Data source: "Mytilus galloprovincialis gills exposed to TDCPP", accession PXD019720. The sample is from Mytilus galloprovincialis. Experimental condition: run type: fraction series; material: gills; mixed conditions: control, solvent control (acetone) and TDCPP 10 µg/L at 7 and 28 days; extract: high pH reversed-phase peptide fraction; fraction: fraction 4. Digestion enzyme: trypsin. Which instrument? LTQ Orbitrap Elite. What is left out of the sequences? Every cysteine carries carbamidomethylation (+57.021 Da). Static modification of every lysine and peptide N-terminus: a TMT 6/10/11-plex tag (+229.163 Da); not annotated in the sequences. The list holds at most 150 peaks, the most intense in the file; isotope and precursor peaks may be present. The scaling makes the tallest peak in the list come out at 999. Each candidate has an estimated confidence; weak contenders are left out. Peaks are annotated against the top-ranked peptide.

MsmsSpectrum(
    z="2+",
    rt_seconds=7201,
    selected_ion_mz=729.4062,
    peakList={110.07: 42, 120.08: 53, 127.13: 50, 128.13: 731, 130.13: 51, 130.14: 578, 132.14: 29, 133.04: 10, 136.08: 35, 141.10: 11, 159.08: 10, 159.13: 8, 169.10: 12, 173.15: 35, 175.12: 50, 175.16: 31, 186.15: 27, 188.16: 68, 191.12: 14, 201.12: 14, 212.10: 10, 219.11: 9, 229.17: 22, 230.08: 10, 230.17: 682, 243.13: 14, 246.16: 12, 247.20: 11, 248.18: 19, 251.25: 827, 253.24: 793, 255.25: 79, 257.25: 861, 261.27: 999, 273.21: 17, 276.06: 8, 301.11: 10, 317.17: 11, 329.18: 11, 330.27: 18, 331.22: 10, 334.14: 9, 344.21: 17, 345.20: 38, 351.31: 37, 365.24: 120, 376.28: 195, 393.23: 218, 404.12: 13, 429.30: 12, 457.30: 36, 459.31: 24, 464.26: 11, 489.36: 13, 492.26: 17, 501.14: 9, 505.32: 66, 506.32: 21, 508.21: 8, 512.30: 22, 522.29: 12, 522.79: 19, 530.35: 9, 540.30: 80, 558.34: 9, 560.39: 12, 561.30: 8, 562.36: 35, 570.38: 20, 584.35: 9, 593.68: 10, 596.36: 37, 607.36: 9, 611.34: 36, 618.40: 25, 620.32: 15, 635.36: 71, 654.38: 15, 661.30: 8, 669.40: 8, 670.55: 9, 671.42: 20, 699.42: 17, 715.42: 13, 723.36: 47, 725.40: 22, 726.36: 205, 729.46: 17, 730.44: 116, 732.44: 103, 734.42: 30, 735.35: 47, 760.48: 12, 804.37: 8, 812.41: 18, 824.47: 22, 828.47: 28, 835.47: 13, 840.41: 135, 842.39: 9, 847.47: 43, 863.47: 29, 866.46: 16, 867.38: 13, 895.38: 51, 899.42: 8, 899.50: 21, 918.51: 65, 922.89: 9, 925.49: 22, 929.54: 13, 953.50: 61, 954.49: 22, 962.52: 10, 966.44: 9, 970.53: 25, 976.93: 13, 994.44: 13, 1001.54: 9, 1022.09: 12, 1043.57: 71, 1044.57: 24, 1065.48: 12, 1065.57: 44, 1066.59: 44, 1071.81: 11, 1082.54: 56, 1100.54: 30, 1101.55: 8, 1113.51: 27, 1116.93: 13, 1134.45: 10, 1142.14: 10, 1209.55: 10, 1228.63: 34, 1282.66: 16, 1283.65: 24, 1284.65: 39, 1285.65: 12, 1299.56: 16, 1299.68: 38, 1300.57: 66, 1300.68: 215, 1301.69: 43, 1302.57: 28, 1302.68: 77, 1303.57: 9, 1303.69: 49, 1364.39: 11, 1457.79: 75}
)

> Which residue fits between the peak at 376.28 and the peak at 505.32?
Observed 129.04, residue mass 129.04, matched to glutamate (E).

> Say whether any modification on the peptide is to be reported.
No modifications to list.

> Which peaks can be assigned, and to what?
120.08 = imm. F, 127.13 = reporter, 128.13 = reporter, 130.13 = reporter, 130.14 = reporter, 136.08 = imm. Y, 230.17 = tag ion, 365.24 = a1, 376.28 = y1, 393.23 = b1, 505.32 = y2, 512.30 = a2, 522.29 = b2-H2O, 540.30 = b2, 611.34 = b3, 618.40 = y3, 715.42 = y4-NH3, 726.36 = b4, 732.44 = y4, 812.41 = a5, 840.41 = b5, 847.47 = y5, 918.51 = y6, 953.50 = b6, 1065.57 = y7, 1082.54 = b7, 1457.79 = prec

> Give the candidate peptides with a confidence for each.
{"YFADNLEK": "firm, 99%"}
Another precursor seems to contribute: DFQDCVAFAR, charge 2, m/z 729.36; its peaks: 175.12 = y1, 246.16 = y2, 464.26 = y4, 492.26 = b2, 620.32 = b3, 723.36 = y6, 735.35 = b4, 895.38 = b5, 966.44 = y8, 1065.48 = b7, 1113.51 = y9